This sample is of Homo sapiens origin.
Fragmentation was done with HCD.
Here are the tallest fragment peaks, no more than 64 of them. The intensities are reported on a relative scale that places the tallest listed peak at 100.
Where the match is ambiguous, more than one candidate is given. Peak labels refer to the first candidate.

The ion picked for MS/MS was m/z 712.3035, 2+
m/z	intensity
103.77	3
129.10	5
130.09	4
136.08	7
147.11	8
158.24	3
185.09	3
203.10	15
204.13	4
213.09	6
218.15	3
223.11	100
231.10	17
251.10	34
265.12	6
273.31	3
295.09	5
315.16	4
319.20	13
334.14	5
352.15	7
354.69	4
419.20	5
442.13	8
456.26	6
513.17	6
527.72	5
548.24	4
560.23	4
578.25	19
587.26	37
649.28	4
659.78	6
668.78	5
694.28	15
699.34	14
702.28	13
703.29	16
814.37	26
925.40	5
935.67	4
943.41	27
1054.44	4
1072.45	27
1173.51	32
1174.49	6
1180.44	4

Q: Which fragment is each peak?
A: y1+ +K 147.11, y2+ +A 218.15, y3+ +T 319.20, y4+ +H 456.26, y6+ +EN 699.34, y7+ +D 814.37, y8+ +E 943.41, y9+ +E 1072.45, y10+ +T 1173.51, y10++ 587.26, y11++ +Y 668.78, b2+ +SY 251.10, b3+ +T 352.15, y1-H2O+ 129.10, y1-NH3+ 130.09, y8-H2O+ 925.40, y9-H2O+ 1054.44, y9-H2O++ 527.72, y10-H2O++ 578.25, y11-H2O++ 659.78, b3-H2O+ 334.14, a2+ 223.11, prec-H2O++ 703.29, internal-TE-CO 203.10, internal-TE-H2O 213.09, internal-TE 231.10, internal-YT 265.12, Imm-Y 136.08

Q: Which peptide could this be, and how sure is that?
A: SYTEEDENHTAK
Assignment confidence: confident